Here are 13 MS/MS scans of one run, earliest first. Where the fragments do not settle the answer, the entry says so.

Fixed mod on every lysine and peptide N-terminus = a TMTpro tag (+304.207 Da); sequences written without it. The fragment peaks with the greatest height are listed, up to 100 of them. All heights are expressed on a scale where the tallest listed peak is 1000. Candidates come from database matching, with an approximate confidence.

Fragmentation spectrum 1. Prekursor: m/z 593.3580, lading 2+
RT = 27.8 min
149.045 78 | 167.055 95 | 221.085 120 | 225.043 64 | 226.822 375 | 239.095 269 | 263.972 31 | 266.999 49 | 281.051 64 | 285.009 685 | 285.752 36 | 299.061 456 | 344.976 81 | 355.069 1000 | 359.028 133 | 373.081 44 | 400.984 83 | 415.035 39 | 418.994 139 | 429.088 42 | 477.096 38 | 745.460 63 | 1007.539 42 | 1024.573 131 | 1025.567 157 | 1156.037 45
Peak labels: nothing assigned
Candidate peptides: no confident match

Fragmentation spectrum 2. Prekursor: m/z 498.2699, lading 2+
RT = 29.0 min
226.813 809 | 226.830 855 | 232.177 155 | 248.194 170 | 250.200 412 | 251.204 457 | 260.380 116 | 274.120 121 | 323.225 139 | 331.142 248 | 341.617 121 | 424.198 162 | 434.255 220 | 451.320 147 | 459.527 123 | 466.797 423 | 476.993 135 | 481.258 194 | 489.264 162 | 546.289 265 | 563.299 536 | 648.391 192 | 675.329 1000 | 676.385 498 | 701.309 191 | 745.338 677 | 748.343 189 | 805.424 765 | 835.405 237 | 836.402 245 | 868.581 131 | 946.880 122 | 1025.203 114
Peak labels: nothing assigned
Candidate peptides: no peptide assigned

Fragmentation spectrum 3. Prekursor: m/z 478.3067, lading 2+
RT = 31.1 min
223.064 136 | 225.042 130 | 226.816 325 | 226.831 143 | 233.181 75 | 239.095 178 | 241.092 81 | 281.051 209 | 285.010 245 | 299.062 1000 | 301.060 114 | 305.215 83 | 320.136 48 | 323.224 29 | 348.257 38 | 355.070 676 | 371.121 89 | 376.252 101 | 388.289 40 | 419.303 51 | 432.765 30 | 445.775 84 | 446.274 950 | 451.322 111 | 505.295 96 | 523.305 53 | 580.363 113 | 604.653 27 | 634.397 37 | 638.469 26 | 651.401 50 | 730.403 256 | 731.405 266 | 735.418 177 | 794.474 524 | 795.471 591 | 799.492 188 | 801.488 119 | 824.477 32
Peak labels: nothing assigned
Candidate peptides: unassigned

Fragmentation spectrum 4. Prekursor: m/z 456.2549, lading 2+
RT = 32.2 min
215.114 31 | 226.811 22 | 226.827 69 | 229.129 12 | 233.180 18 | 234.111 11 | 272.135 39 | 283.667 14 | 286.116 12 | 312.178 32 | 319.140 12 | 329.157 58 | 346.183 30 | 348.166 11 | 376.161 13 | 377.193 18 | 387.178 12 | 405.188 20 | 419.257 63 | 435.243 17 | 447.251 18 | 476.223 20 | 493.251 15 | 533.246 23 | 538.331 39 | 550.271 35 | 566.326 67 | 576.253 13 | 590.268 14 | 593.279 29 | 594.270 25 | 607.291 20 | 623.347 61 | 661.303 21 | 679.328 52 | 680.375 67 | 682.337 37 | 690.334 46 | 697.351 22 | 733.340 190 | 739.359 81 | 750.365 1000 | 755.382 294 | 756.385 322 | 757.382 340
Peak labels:
346.183	y4
493.251	y5
550.271	y6
419.257	b2
566.326	b3
623.347	b4
680.375	b5
215.114	y2-NH3
272.135	y3-NH3
329.157	y4-NH3
476.223	y5-NH3
533.246	y6-NH3
538.331	a3
447.251	parent-H2O(2+)
Candidate peptides:
- GGFGGGR: 0.90

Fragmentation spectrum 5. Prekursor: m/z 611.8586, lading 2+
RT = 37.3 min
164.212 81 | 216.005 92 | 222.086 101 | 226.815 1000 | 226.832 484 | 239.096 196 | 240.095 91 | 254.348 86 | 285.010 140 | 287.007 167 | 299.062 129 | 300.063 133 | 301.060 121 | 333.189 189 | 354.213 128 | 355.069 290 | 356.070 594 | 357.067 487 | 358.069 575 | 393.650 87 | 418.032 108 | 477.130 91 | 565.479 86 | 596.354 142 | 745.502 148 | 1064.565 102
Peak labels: nothing assigned
Candidate peptides: unidentified

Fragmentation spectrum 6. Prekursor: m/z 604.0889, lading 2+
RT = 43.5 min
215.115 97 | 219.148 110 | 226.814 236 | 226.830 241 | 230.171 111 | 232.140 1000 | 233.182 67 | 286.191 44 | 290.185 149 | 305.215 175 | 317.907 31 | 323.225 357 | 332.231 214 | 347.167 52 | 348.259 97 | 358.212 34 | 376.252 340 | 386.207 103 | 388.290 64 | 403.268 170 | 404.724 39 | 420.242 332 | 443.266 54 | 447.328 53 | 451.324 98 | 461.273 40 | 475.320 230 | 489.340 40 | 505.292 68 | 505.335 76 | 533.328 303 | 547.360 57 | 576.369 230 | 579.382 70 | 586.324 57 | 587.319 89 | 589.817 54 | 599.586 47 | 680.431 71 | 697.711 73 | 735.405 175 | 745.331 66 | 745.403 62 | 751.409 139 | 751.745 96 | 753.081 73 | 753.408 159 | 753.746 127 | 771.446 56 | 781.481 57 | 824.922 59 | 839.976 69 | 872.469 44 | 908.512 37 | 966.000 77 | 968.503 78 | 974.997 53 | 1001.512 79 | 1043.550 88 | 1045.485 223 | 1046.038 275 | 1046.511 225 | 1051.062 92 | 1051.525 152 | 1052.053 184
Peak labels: nothing assigned
Candidate peptides: no reliable match

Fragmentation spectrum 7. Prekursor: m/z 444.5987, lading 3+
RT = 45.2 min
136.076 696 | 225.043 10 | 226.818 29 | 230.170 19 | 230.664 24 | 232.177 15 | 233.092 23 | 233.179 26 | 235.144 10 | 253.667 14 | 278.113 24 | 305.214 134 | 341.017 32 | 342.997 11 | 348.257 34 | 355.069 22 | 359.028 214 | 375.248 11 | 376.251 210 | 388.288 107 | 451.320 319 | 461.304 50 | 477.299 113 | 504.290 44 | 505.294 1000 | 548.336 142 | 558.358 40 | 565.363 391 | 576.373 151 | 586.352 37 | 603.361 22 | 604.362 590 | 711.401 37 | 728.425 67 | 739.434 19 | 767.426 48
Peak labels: nothing assigned
Candidate peptides: no peptide assigned

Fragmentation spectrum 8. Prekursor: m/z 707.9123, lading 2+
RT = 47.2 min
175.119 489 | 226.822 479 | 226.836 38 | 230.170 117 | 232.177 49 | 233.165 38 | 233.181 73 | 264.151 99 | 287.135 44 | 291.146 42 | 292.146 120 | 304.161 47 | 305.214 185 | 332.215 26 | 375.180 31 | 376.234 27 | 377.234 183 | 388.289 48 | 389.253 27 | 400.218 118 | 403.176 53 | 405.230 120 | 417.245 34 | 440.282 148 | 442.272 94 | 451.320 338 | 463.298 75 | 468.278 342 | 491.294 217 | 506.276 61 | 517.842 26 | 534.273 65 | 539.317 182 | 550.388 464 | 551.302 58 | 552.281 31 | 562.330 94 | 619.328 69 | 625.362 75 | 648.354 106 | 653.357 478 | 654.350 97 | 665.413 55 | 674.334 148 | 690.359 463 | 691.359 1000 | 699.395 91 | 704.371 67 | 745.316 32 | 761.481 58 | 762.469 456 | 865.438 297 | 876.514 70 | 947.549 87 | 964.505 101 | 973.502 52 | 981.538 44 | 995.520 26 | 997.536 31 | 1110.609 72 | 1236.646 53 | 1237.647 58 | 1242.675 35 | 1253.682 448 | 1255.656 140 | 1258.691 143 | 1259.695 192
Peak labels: nothing assigned
Candidate peptides: no confident match

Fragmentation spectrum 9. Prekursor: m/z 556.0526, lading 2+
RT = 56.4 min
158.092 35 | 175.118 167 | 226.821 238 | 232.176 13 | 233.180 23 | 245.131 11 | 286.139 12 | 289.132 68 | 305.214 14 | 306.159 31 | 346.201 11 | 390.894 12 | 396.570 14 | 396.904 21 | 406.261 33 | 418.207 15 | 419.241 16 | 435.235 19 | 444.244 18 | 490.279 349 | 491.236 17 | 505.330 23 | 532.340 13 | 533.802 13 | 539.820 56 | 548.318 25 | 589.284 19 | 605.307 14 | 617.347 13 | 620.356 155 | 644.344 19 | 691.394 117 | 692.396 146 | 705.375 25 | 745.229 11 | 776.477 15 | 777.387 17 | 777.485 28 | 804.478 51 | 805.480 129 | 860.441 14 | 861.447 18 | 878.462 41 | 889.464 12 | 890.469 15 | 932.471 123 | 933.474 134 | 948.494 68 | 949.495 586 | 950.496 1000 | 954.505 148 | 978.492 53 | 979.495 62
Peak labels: nothing assigned
Candidate peptides: not identified
Seems to contain ions of: TVDALMR, charge 2, m/z 555.32; its peaks: y1 175.118, y2 306.159, y3 419.241, y4 490.279, b2 505.330, y5 605.307, b3 620.356, b4 691.394, b5 804.478

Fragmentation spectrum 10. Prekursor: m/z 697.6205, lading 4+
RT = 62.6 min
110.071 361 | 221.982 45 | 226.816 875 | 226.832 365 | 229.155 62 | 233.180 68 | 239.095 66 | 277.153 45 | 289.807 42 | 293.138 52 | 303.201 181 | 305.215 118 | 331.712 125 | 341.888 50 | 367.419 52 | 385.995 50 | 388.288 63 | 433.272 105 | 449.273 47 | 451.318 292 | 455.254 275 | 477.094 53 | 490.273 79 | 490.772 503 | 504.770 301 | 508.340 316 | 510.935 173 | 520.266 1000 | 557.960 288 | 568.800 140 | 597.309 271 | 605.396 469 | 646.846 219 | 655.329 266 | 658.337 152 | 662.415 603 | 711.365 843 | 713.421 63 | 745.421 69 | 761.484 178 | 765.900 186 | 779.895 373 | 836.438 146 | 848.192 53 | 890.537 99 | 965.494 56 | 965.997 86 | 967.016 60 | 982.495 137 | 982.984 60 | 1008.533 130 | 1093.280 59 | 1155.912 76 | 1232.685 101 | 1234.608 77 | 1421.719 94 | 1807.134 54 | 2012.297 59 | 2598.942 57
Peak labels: nothing assigned
Candidate peptides: not identified

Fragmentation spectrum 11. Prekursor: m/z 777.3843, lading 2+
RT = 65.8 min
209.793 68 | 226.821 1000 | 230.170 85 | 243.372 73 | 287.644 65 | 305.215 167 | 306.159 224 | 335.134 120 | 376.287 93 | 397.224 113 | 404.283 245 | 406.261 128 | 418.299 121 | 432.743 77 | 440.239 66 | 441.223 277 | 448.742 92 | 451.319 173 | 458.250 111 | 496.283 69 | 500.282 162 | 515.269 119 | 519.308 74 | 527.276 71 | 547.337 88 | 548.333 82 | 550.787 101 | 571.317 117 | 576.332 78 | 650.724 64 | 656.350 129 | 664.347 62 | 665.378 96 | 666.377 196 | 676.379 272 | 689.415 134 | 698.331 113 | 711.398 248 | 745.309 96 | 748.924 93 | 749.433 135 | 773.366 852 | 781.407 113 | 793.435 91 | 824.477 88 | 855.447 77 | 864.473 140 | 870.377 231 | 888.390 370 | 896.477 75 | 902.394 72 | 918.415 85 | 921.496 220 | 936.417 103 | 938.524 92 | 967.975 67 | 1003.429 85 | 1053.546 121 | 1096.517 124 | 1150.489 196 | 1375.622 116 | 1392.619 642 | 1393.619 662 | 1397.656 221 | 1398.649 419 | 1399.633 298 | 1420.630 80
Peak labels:
458.250	y3
773.366	y7
888.390	y8
1003.429	y9
1150.489	y10
404.283	b1
666.377	b3
781.407	b4
1096.517	b8
440.239	y3-H2O
441.223	y3-NH3
527.276	y4-H2O
698.331	y6-H2O
870.377	y8-H2O
376.287	a1
305.215	whole tag
Candidate peptides:
- VFDDGNGSPWR: 0.65

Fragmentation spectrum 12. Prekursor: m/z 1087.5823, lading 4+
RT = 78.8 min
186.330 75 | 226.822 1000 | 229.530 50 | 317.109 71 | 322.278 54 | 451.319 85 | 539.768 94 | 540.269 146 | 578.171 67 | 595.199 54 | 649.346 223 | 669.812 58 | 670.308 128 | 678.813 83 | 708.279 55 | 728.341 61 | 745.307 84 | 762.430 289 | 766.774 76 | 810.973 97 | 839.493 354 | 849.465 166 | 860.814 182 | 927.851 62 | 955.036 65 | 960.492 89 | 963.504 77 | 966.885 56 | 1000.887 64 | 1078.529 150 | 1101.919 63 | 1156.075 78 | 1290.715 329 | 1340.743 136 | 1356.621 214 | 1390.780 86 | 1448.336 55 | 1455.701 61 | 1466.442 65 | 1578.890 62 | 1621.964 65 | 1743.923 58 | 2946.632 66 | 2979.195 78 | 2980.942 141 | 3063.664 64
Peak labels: nothing assigned
Candidate peptides: no confident match

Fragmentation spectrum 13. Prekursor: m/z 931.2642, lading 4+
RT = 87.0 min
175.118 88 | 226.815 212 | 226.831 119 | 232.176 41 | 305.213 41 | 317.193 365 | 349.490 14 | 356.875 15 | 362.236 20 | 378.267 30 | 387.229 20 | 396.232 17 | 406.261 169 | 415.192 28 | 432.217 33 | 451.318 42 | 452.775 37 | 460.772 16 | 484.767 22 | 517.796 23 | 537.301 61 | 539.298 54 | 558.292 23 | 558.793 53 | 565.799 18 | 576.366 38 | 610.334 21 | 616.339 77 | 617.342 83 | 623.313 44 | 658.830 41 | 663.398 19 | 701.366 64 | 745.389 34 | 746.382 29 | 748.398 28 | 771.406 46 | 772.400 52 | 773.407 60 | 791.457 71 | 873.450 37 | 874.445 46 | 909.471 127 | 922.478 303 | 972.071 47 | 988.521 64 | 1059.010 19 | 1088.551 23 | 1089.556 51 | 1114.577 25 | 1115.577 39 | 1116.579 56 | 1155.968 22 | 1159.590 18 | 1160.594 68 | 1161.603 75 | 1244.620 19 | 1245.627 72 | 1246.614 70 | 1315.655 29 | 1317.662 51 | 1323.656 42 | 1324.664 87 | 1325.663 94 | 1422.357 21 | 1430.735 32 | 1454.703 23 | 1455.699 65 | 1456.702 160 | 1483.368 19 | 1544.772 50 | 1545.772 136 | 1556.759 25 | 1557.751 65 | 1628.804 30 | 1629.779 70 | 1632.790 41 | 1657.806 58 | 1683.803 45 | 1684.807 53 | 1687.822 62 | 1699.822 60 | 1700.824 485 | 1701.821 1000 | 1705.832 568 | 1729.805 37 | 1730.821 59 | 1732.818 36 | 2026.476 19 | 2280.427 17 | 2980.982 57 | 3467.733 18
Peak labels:
451.318	y1
972.071	y12(2+)
576.366	b3
663.398	b4
791.457	b5
305.213	whole tag
Candidate peptides:
- VTASQLEDADAFQVISDINKTDSTLK: 0.60

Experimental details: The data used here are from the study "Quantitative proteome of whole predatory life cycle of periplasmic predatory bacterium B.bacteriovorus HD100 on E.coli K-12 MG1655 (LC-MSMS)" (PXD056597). Sample: Bdellovibrio bacteriovorus HD100. Experimental condition: strain: HD100 and K-12 MG1655; material: cell pellet; genotype: wild type; medium: Ca/HEPES buffer. Protein digestion was performed with trypsin. Instrument: Orbitrap Fusion Lumos.